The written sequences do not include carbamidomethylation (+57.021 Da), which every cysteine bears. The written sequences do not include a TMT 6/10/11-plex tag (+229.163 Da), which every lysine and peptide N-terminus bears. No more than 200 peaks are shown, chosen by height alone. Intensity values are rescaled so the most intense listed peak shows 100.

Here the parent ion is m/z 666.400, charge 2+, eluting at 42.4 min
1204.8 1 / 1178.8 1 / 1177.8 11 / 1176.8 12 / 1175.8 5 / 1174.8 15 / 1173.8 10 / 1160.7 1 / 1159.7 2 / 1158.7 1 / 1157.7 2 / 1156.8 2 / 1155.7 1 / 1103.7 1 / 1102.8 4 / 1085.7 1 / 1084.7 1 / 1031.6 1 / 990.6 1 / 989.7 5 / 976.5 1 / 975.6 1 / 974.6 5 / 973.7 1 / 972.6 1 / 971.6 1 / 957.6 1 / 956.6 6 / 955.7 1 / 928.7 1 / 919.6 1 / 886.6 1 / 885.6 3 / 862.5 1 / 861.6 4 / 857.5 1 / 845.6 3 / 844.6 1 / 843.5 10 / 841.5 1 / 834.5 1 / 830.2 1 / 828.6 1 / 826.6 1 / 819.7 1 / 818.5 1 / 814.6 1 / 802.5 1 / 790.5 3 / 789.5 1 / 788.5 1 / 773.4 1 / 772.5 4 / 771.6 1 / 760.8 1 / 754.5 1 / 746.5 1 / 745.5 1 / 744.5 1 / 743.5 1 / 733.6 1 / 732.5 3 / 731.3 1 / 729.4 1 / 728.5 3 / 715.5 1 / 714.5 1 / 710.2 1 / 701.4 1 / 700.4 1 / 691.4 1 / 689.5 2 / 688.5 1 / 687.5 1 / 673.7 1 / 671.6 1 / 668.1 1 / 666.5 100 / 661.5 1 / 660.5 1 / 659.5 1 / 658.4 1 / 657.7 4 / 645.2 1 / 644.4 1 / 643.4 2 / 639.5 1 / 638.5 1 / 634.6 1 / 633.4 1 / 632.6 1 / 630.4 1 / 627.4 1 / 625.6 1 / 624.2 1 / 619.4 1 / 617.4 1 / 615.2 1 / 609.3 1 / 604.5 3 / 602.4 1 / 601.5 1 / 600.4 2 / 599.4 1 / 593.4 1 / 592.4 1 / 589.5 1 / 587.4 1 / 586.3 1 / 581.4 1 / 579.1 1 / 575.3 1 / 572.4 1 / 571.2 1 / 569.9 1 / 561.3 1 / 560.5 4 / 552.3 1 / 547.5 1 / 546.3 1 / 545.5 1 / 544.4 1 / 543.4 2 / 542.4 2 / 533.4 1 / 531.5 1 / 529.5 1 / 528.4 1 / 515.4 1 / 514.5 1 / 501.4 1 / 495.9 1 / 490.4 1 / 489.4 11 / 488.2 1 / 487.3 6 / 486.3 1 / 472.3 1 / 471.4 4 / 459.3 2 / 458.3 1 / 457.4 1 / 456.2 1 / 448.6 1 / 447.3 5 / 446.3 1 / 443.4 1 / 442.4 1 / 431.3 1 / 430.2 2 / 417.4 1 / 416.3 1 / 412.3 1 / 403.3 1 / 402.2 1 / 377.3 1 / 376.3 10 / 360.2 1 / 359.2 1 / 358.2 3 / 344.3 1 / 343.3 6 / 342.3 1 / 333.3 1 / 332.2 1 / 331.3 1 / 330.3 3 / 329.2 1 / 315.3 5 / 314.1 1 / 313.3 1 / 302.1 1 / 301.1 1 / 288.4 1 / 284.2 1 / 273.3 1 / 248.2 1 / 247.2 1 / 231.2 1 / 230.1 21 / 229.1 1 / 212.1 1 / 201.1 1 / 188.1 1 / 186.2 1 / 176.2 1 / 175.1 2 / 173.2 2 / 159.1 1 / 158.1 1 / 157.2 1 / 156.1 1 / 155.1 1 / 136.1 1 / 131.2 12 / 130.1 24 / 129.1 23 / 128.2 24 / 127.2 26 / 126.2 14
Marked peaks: y1 +K at 376.3, y2 +L at 489.4, y3 +D at 604.5, y4 +Q at 732.5, y5 +L at 845.6, y6 +E at 974.6, b1 +Q at 358.2, b2 +E at 487.3, b3 +L at 600.4, b4 +Q at 728.5, b5 +D at 843.5, b6 +L at 956.6, y2-H2O at 471.4, y4-H2O at 714.5, y4-NH3 at 715.5, y5-NH3 at 828.6, a1 at 330.3, a2 at 459.3, a3 at 572.4, prec-H2O++ at 657.7, b1 iso1 at 359.2, y1 iso1 at 377.3, y2-H2O iso1 at 472.3, b2 iso1 at 488.2, y2 iso1 at 490.4, b3 iso1 at 601.5, b4 iso1 at 729.4, y4 iso1 at 733.6, b5 iso1 at 844.6, b6 iso1 at 957.6, y6 iso1 at 975.6
Proposed peptides:
- QELQDLK	98%
Mods: only the fixed ones | Share of listed intensity explained: 17% | Bonds covered: 6 of 6 | Measured neutral mass: 1330.785 Da

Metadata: Sample source (organism): Homo sapiens. The protease here was trypsin. MS2 spectra: HCD, acquired on Orbitrap Fusion. The fragment scans are low resolution (about ±0.5 m/z).